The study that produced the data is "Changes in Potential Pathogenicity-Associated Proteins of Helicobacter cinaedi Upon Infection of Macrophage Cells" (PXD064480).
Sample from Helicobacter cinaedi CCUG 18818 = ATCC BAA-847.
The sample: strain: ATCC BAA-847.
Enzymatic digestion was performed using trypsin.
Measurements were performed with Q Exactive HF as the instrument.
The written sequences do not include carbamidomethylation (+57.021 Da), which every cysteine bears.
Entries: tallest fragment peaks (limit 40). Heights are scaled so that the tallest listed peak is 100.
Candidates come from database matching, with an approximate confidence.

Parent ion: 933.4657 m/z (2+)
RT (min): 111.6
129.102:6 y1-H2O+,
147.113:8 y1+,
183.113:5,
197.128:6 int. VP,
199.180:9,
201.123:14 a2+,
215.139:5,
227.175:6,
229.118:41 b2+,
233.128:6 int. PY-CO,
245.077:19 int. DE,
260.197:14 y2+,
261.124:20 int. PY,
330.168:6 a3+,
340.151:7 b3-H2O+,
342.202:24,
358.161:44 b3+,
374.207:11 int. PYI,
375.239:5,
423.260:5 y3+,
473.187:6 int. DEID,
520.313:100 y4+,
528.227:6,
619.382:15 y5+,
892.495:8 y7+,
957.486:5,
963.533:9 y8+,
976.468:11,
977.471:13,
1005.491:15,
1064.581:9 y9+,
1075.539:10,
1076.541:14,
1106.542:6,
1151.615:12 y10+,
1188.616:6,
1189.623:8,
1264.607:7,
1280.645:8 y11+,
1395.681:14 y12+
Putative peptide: LDEIDESTACIVPYIK
Chance of being right: 0.99
Lower-ranked matches: -
Mods: only the fixed ones
Molecular formula: C82H132N18O29S
Precursor mass error: +2.2 ppm
Share of listed intensity explained: 72%
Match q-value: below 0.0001
Neutral mass: 1864.917 Da